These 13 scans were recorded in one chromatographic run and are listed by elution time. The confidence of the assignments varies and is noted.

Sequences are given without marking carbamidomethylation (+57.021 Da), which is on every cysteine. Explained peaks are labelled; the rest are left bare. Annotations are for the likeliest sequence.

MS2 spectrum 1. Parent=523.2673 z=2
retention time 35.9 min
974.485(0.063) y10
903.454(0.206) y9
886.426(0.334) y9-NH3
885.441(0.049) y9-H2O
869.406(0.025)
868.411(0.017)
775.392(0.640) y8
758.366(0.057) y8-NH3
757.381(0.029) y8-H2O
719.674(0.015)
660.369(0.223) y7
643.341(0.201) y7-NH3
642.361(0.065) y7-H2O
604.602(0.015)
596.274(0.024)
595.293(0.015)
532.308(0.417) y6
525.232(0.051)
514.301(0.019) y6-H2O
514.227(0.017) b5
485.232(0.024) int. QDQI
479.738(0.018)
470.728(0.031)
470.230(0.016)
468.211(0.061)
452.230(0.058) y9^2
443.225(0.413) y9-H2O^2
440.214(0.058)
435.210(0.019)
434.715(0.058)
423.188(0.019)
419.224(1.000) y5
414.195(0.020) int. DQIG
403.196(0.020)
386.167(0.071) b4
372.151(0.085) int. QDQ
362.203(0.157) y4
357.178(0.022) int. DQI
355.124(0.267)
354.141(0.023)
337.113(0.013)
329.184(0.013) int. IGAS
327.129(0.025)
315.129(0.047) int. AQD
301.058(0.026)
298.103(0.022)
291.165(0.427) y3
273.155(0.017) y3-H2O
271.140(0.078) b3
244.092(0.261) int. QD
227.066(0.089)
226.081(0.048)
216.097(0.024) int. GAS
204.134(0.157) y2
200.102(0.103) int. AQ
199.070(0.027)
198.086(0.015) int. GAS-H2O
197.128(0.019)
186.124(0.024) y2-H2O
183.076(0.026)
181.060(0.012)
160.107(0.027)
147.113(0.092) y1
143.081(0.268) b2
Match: AAQDQIGASGK
Probability correct: 99%
Alternative assignments: nothing close
Formula: C42H72N14O17
Organism: Bdellovibrio bacteriovorus

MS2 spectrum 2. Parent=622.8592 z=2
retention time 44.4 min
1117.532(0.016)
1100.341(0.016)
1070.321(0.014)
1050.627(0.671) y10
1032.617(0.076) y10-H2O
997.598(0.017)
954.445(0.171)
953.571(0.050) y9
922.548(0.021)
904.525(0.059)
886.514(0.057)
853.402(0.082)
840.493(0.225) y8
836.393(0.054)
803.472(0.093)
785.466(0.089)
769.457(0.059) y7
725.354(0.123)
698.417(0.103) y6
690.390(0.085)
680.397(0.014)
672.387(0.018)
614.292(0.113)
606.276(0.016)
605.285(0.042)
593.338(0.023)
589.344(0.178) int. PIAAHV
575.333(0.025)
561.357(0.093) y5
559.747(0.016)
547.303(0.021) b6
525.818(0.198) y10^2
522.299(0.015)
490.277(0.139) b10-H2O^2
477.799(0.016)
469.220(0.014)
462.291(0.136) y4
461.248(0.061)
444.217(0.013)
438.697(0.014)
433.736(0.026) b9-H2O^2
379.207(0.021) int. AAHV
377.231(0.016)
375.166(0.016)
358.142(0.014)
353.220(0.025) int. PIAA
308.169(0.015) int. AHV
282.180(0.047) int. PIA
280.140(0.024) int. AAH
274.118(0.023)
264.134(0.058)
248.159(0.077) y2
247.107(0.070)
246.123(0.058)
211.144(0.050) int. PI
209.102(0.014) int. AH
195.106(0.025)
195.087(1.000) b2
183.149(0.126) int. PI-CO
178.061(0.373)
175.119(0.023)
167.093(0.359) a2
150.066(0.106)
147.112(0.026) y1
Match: GHPIAAHVTLTK
Probability correct: 99%
Alternative assignments: nothing close
Formula: C56H93N17O15

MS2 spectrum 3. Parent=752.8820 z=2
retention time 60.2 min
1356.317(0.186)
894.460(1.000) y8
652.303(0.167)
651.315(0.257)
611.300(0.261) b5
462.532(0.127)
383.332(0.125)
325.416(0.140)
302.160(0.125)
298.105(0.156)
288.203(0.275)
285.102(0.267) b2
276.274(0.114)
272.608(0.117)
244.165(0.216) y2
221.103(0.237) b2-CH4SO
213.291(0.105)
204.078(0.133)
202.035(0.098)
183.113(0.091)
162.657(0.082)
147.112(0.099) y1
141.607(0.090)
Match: HM(ox)VNLPPNDLNPK
Probability correct: 90%
Alternative assignments: nothing close
Formula: C65H105N19O20S
Organism: Bdellovibrio bacteriovorus

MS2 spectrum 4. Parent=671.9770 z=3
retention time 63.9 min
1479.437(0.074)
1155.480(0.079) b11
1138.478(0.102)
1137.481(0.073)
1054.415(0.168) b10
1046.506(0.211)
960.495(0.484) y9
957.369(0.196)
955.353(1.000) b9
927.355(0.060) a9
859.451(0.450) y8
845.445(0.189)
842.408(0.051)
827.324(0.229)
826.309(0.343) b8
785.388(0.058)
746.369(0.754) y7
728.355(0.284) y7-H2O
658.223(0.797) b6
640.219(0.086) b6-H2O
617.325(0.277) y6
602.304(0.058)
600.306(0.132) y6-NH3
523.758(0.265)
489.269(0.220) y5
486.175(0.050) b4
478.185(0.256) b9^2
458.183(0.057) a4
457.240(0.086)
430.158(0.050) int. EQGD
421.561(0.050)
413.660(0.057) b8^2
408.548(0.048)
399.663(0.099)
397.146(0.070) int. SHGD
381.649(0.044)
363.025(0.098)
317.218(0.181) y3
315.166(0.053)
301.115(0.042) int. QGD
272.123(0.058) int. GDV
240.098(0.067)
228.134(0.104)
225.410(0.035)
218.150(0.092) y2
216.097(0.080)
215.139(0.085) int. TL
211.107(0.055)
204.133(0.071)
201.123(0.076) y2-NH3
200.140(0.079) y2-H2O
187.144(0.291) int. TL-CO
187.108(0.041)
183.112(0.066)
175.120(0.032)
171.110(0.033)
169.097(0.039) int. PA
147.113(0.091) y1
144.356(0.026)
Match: TCSHGDPAEVTLEQGDVAK
Probability correct: 99%
Alternative assignments: nothing close
Formula: C82H132N24O33S
Organism: Bdellovibrio bacteriovorus

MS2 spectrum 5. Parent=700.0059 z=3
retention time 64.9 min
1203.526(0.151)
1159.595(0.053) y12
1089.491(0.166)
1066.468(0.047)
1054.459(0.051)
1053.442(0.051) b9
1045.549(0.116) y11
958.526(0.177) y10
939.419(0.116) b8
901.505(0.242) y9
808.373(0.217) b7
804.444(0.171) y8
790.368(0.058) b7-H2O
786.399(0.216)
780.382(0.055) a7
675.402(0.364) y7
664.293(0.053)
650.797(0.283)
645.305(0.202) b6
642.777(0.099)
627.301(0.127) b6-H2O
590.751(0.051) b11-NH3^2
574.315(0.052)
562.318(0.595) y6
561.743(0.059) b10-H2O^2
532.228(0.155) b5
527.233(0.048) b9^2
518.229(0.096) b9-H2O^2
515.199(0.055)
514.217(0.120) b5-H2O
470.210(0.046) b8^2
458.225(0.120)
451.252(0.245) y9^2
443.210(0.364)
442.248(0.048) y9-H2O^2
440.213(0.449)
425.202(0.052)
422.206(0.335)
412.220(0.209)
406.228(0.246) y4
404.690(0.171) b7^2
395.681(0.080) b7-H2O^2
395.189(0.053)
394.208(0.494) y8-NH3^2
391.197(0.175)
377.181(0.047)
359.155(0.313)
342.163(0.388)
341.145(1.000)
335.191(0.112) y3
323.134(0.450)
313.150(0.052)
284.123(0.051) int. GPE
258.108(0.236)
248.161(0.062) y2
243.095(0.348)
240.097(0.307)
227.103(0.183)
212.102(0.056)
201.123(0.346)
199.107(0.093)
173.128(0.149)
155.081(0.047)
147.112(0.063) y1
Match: EAHGHLYMNSGPEIGVASTK
Probability correct: 99%
Alternative assignments: nothing close
Formula: C90H140N26O30S
Organism: Bdellovibrio bacteriovorus

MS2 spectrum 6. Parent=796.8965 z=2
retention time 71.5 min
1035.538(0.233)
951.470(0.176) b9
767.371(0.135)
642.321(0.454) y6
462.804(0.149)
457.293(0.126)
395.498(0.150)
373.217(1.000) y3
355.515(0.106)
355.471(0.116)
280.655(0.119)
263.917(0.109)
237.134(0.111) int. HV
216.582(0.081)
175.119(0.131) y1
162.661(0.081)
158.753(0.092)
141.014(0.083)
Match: LMDQAHVGVPGDPTR
Probability correct: 60%
Alternative assignments: something unlisted (40%)

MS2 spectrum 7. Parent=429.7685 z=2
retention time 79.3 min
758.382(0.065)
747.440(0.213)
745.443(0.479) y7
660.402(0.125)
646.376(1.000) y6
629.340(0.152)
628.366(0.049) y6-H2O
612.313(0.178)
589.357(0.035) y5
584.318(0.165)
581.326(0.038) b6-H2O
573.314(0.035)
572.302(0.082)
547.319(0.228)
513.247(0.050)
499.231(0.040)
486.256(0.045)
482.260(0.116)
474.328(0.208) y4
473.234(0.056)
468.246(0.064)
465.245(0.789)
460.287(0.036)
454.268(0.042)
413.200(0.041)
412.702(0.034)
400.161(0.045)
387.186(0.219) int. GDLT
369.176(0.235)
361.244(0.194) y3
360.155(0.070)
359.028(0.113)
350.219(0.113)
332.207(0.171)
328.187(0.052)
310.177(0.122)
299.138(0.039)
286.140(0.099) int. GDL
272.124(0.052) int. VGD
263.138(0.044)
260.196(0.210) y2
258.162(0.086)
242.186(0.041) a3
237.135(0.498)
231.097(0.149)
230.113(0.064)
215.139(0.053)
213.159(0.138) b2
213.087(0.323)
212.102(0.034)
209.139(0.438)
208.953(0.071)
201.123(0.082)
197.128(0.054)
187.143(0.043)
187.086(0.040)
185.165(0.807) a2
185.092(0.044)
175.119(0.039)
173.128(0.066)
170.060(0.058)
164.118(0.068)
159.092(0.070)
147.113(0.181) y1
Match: IVGDLTLK
Probability correct: 95%
Alternative assignments: nothing close
Formula: C39H71N9O12

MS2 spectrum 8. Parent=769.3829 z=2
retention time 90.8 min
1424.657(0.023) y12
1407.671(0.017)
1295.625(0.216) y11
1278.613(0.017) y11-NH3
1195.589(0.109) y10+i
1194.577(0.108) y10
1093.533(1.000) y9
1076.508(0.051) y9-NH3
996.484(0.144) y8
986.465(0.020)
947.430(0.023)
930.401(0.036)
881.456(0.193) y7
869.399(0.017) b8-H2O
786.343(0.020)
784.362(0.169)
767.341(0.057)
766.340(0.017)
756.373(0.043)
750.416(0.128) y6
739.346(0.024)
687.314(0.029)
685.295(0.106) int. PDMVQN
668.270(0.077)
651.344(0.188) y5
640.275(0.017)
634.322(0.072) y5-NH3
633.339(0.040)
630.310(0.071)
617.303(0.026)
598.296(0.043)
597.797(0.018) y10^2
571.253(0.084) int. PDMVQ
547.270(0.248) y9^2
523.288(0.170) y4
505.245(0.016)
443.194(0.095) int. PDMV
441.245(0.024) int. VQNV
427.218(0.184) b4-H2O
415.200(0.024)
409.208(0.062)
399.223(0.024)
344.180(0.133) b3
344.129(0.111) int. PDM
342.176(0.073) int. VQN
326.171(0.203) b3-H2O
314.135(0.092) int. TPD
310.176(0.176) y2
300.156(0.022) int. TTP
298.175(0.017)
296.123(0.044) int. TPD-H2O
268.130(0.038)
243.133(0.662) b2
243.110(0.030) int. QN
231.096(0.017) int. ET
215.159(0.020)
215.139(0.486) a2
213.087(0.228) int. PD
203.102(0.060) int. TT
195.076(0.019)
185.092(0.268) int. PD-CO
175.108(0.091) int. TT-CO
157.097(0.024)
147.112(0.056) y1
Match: IETTPDMVQNVYK
Probability correct: 99%
Alternative assignments: nothing close
Formula: C67H108N16O23S
Organism: Bdellovibrio bacteriovorus

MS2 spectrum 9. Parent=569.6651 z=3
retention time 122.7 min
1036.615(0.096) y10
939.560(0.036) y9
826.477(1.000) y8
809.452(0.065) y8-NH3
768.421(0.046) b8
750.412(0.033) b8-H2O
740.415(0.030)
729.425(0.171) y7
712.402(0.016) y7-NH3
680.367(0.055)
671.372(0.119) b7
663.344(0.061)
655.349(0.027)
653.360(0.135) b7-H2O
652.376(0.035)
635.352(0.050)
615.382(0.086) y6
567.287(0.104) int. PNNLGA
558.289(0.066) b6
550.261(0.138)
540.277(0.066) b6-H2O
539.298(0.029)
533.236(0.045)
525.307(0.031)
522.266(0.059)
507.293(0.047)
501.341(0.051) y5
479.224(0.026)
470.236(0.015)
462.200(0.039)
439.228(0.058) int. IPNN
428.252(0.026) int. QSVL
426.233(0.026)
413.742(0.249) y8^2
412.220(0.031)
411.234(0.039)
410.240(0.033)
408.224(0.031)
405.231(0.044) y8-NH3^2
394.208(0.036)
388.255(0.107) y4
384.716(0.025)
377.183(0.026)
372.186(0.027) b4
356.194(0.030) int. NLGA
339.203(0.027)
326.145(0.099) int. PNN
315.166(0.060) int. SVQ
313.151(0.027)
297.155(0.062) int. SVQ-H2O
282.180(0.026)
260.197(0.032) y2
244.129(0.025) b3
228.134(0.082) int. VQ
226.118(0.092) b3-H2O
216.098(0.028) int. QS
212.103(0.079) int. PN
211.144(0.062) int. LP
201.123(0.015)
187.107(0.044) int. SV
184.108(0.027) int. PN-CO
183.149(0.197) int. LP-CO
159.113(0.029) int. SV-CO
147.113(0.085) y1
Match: GSVQSVLPIPNNLGAIK
Probability correct: 99%
Alternative assignments: nothing close
Formula: C76H131N21O23

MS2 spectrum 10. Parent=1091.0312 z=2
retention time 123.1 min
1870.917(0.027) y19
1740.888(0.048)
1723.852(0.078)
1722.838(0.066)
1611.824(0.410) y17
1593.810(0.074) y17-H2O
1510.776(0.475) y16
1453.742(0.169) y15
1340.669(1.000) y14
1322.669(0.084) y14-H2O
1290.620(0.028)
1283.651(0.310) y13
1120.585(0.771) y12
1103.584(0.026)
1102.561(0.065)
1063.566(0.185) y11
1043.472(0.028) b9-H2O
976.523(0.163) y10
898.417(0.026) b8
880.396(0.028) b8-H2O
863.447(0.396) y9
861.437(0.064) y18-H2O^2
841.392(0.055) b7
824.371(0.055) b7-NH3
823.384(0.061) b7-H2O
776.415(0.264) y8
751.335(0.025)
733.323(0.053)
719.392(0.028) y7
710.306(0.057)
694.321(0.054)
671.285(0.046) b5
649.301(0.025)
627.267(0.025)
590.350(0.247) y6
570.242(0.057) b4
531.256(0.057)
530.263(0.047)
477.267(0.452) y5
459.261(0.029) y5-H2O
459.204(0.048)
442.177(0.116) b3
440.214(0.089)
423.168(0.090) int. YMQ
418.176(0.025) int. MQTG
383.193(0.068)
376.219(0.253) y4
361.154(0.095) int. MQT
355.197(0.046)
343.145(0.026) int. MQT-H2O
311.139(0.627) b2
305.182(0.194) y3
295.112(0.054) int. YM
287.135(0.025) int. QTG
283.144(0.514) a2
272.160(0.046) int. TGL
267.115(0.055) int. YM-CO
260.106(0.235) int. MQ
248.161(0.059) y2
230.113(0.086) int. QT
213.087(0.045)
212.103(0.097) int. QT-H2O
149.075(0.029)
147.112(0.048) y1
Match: FYMQTGLGYGSLSGEITAGTK
Probability correct: 99%
Alternative assignments: nothing close
Formula: C97H149N23O32S
Organism: Bdellovibrio bacteriovorus

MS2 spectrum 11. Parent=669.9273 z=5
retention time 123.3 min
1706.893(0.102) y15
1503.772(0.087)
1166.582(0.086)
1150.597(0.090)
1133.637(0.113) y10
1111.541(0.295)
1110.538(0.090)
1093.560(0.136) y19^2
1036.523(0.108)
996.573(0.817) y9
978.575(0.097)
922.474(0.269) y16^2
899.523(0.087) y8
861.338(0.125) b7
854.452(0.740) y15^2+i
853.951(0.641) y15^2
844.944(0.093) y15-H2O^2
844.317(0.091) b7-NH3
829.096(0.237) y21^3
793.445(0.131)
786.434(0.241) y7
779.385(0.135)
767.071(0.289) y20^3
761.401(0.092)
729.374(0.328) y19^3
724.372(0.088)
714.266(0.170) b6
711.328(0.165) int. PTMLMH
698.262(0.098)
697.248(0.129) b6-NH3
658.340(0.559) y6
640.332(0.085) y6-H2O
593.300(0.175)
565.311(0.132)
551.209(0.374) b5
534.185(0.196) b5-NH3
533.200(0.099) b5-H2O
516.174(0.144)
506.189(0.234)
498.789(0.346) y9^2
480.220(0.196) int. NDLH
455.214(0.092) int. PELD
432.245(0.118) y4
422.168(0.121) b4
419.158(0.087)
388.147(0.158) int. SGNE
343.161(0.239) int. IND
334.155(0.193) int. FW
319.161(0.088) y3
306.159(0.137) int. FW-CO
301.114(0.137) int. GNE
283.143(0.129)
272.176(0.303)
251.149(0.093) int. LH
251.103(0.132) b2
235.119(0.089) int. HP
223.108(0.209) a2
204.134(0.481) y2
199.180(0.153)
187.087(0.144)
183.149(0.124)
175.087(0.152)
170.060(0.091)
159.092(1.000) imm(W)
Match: YSGNEYFWINDLHPTMLMHPIKPELDGK
Probability correct: 99%
Alternative assignments: nothing close
Formula: C154H225N37O43S2
Organism: Bdellovibrio bacteriovorus

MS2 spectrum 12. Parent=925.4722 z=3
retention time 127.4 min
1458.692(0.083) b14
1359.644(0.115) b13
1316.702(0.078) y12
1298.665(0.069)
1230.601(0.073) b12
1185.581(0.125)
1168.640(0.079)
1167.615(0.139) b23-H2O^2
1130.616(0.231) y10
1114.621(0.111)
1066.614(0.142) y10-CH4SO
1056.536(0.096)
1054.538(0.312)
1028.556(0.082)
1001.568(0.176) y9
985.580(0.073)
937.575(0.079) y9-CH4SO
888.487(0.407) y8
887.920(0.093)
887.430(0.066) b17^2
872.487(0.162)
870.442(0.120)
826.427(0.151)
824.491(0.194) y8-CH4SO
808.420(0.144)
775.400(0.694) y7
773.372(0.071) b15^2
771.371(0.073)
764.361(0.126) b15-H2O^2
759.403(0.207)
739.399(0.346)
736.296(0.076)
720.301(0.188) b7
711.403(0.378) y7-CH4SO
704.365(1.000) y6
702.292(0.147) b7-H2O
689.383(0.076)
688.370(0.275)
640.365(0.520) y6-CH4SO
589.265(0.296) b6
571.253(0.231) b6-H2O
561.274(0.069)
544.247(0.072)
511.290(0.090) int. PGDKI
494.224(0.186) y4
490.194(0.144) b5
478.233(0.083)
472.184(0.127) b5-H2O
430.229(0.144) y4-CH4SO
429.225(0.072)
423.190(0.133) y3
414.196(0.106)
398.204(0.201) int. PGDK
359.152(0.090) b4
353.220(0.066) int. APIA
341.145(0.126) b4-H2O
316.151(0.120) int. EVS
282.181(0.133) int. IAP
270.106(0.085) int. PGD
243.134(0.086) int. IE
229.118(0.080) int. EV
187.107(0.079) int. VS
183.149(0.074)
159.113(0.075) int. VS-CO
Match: AGTEMVMPGDKIEVSVELIAPIAM(ox)EK
Probability correct: 99%
Alternative assignments: nothing close
Formula: C120H204N28O40S3
Organism: Bdellovibrio bacteriovorus

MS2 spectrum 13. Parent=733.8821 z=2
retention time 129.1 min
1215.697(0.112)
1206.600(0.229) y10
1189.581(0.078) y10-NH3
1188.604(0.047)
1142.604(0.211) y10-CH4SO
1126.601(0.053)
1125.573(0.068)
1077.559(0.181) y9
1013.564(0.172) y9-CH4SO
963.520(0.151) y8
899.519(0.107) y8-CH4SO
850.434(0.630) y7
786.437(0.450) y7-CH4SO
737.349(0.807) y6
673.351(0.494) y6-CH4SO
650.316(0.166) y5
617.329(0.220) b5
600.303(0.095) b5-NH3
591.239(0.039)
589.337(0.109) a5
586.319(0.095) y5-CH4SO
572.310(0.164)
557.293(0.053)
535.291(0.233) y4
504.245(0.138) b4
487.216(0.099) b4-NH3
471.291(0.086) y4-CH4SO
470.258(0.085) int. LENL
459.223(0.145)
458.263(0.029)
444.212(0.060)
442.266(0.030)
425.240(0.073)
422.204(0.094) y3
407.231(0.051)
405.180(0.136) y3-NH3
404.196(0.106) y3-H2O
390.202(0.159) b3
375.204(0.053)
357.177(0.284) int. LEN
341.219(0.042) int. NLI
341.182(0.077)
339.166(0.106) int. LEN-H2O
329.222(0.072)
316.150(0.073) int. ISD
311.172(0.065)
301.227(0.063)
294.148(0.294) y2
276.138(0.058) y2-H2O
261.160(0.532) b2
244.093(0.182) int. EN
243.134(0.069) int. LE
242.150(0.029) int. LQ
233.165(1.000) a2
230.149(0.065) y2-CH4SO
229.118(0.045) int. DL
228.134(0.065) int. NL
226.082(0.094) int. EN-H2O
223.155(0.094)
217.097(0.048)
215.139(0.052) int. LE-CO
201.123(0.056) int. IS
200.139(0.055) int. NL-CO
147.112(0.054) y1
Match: FLENLISDLQM(ox)K
Probability correct: 99%
Alternative assignments: nothing close
Formula: C65H107N15O21S

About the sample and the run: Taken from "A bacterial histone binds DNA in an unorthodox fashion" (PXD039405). Digestion: trypsin. Precursors were fragmented using HCD.